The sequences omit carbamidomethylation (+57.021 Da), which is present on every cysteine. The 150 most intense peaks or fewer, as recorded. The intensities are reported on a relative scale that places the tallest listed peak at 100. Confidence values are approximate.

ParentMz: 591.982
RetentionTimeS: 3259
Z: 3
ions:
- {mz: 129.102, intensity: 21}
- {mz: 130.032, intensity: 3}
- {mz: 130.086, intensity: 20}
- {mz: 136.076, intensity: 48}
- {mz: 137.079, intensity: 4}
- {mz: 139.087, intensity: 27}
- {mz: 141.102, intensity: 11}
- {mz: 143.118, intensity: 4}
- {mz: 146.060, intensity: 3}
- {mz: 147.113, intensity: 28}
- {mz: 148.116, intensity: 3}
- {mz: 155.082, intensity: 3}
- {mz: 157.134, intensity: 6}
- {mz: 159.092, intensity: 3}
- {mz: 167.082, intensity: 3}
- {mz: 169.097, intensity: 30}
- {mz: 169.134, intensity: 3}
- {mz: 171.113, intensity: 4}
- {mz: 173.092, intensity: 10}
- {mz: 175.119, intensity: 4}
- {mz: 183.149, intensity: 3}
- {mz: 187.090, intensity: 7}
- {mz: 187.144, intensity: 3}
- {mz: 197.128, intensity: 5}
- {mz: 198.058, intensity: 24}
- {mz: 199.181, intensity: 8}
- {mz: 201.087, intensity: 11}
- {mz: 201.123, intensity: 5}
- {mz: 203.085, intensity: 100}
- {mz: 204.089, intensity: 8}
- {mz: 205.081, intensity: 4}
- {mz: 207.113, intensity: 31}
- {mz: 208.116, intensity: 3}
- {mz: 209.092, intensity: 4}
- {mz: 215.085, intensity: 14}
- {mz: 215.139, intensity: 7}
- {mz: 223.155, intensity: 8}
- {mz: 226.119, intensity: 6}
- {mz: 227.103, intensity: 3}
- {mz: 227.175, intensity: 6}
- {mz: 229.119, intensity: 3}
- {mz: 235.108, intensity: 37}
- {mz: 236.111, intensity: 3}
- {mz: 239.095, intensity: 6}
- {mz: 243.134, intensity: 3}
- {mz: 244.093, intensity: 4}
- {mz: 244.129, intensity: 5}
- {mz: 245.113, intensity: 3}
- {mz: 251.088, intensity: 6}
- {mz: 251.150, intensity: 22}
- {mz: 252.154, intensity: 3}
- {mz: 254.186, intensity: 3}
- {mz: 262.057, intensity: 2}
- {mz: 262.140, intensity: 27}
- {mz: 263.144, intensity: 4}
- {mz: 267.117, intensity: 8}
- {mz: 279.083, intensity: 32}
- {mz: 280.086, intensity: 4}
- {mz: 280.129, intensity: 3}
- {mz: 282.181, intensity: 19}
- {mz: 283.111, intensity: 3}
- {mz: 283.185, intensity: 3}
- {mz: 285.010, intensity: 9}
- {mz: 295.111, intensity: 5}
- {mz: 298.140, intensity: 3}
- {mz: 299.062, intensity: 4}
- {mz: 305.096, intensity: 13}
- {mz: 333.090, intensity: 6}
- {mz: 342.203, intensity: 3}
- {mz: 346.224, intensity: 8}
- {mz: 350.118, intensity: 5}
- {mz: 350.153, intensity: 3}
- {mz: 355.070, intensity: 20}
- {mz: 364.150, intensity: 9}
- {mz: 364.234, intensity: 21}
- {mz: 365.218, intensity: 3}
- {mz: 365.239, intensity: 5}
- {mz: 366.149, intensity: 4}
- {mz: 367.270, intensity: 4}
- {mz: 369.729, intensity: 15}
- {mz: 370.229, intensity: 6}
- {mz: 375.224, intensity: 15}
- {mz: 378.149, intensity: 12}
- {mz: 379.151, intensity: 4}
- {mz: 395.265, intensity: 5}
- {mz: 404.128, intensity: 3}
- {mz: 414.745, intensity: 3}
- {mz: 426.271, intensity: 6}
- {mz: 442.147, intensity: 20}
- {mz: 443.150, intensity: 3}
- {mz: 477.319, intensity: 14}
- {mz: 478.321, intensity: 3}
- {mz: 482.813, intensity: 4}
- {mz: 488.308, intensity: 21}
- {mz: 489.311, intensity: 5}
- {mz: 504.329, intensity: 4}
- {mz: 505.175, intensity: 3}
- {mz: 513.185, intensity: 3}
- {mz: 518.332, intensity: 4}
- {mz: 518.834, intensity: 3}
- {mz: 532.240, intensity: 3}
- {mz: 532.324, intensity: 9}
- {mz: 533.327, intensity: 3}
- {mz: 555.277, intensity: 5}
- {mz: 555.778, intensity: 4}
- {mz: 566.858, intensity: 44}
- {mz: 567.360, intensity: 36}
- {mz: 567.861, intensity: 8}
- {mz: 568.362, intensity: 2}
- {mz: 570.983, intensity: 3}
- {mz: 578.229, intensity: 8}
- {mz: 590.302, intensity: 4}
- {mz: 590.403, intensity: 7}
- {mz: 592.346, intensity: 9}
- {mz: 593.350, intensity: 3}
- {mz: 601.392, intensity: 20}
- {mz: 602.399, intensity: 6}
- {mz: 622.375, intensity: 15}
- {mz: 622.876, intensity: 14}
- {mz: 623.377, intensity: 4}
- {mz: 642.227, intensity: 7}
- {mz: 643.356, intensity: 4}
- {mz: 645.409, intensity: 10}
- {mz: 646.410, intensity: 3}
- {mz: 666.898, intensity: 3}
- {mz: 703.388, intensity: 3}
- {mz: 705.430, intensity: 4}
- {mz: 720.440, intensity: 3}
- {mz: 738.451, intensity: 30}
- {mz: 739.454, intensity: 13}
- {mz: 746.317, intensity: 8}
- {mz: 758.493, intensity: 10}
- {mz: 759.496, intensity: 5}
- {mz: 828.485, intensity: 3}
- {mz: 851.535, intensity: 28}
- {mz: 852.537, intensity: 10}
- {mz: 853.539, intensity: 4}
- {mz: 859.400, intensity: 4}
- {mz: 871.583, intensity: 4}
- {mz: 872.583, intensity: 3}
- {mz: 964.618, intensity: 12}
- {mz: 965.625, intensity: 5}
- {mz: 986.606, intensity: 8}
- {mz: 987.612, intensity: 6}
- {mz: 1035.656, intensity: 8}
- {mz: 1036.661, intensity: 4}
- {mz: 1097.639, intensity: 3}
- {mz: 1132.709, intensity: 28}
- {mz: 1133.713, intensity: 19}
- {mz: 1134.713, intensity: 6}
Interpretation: M(+15.99)MYAEPAILHLLLDK
Assignment confidence: likely
Other candidates: MM(+15.99)YAEPAILHLLLDK, long shot
Source protein: Uroporphyrinogen decarboxylase (hemE, B6ENB7); Precursor neutral mass: 1772.924 Da
Fragment ions (top candidate): 136.08 = Y immonium; 566.86 = y10++; 567.36 = y10++ iso1; 279.08 = b2; 738.45 = y6; 851.54 = y7; 147.11 = y1; 1132.71 = y10; 262.14 = y2; 488.31 = y4; 364.23 = int ILH; 129.10 = y1-H2O; 442.15 = b3; 601.39 = y5; 130.09 = y1-NH3; 1133.71 = y10 iso1; 282.18 = int PAI; 375.22 = y3; 622.38 = y11-H2O++; 369.73 = y6++; 622.88 = y11-H2O++ iso1; 477.32 = int ILHL; 215.09 = b2-CH4SO; 739.45 = y6 iso1; 964.62 = y8; 378.15 = b3-CH4SO; 852.54 = y7 iso1; 645.41 = int PAILHL; 364.15 = int YAE; 532.32 = int PAILH; 578.23 = b5-CH4SO; 746.32 = b7-CH4SO; 567.86 = y10++ iso2; 1035.66 = y9; 642.23 = b5; 251.09 = a2; 370.23 = y6++ iso1; 426.27 = y7++; 1134.71 = y10 iso2; 602.40 = y5 iso1; 244.13 = y2-H2O; 965.63 = y8 iso1; 395.27 = int PAIL; 365.24 = int ILH iso1; 489.31 = y4 iso1; 482.81 = y8++; 137.08 = Y immonium iso1; 1036.66 = y9 iso1; 366.15 = int MYA; 859.40 = b8-CH4SO; 853.54 = y7 iso2; 379.15 = b3-CH4SO iso1; 623.38 = y11-H2O++ iso2; 263.14 = y2 iso1; 280.09 = b2 iso1; 518.33 = y9++; 513.19 = b4; 518.83 = y9++ iso1; 283.19 = int PAI iso1; 443.15 = b3 iso1; 533.33 = int PAILH iso1; 720.44 = y6-H2O; 646.41 = int PAILHL iso1; 245.11 = y2-NH3; 478.32 = int ILHL iso1; 342.20 = int LLD; 666.90 = y12++; 148.12 = y1 iso1; 298.14 = int AEP; 280.13 = int AEP-H2O; 568.36 = y10++ iso3

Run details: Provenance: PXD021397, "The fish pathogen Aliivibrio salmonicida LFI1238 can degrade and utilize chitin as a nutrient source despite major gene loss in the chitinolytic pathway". In terms of species, the sample is from Aliivibrio salmonicida LFI1238. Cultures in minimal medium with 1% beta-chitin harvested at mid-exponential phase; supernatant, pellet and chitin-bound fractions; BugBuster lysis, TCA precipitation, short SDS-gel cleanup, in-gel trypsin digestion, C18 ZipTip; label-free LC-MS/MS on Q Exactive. Sample conditions: strain: LFI1238; medium: minimal medium with 1% beta-chitin as sole carbon source; time: mid-exponential phase. The protease used was trypsin. MS instrument: Q Exactive | fragmentation: HCD.